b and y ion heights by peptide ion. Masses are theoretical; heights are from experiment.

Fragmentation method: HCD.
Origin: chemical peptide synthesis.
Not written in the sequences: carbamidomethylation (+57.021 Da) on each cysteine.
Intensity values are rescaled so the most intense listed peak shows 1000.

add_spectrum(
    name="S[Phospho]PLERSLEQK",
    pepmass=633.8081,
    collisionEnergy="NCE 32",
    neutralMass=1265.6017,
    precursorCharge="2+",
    mass=[147.113, 275.171, 378.142, 404.214, 501.783, 550.309, 604.330, 760.431, 889.474, 992.445, 1002.558, 1120.503],
    intensity=[340, 240, 50, 60, 140, 1000, 60, 110, 450, 110, 120, 40],
    annotation=["y1", "y2", "b3", "y3", "y8^2+", "y9^2+", "y5", "y6", "y7", "b8", "y8", "b9"]
)

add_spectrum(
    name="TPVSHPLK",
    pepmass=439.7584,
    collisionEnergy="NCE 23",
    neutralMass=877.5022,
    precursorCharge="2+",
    mass=[147.113, 199.108, 260.197, 298.176, 340.708, 357.250, 389.235, 494.309, 522.267, 581.341, 680.409, 732.404, 777.462],
    intensity=[130, 190, 20, 40, 110, 170, 1000, 30, 170, 230, 410, 160, 90],
    annotation=["y1", "b2", "y2", "b3", "y6^2+", "y3", "y7^2+", "y4", "b5", "y5", "y6", "b7", "y7"]
)

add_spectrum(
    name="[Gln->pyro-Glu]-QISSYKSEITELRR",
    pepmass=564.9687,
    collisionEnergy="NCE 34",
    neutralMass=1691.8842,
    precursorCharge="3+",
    mass=[175.119, 222.656, 225.123, 287.177, 312.155, 337.701, 394.243, 399.187, 444.304, 458.764, 502.280, 566.328, 573.347, 647.859, 674.394, 691.375, 734.891, 759.894, 777.378, 787.478, 906.420, 1003.553],
    intensity=[270, 200, 110, 20, 140, 40, 180, 50, 50, 70, 890, 1000, 30, 650, 60, 510, 660, 40, 20, 30, 80, 20],
    annotation=["y1", "y3^2+", "b2", "y4^2+", "b3", "y5^2+", "y6^2+", "b4", "y3", "y7^2+", "y8^2+", "y9^2+", "y4", "y10^2+", "y5", "y11^2+", "y12^2+", "b13^2+", "b7", "y6", "b8", "y8"]
)

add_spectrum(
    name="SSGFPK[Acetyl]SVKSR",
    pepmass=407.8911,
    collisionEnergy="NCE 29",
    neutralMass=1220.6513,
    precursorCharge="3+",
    mass=[175.071, 175.119, 262.151, 373.730, 390.246, 422.256, 489.314, 495.790, 524.301, 567.817, 576.346, 746.452, 843.505],
    intensity=[70, 20, 20, 30, 30, 1000, 20, 90, 60, 30, 140, 70, 230],
    annotation=["b2", "y1", "y2", "y6^2+", "y3", "y7^2+", "y4", "y8^2+", "y9^2+", "y10^2+", "y5", "y6", "y7"]
)

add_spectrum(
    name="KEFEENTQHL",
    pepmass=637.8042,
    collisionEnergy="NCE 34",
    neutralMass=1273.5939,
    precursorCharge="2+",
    mass=[258.145, 269.161, 397.219, 405.213, 439.698, 498.267, 534.256, 572.257, 612.310, 663.298, 741.353, 777.341, 870.395, 878.389, 1006.448, 1017.464, 1146.506],
    intensity=[100, 1000, 60, 70, 40, 90, 40, 160, 180, 90, 220, 80, 210, 110, 400, 660, 340],
    annotation=["b2", "y2", "y3", "b3", "b7^2+", "y4", "b4", "b9^2+", "y5", "b5", "y6", "b6", "y7", "b7", "b8", "y8", "y9"]
)